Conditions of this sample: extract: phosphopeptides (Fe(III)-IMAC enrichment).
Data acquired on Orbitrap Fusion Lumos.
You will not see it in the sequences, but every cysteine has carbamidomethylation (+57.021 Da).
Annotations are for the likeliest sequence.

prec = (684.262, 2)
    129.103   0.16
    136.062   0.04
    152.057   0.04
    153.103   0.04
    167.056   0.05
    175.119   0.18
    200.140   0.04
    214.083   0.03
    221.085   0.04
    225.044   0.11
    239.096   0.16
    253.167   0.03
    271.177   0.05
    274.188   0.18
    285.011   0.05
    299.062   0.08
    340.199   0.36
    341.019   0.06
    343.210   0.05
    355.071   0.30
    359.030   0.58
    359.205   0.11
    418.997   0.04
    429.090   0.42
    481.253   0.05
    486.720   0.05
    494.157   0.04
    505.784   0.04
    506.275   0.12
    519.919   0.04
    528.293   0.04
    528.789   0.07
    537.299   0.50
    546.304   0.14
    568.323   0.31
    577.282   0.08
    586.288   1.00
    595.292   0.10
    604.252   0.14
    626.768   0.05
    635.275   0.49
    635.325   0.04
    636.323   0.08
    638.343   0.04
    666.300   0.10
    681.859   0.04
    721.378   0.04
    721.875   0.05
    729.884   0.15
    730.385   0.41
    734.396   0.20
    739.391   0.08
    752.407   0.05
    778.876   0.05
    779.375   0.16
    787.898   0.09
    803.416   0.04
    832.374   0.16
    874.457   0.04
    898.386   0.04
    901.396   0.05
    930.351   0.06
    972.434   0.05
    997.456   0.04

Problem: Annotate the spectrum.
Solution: 175.119 is y1+, 200.140 is b2+, 253.167 is b3-H2O+, 271.177 is b3+, 274.188 is y2+, 340.199 is b4-H3PO4+, 343.210 is y3-H3PO4+, 568.323 is y5-H3PO4+, 604.252 is b6-H3PO4+, 635.275 is precursor-H3PO4++, 666.300 is y5+, 832.374 is y7-H3PO4+, 930.351 is y7+

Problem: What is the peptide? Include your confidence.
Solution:
  KAAS[Phospho]PS[Phospho]PQS[Phospho]VR: confident

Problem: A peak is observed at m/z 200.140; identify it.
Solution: m/z 200.140 = b2+; the first 2 residues (KA), charge 1+.

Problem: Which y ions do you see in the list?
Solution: y1, y2, y5 and y7.

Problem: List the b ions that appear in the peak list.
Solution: b2 and b3.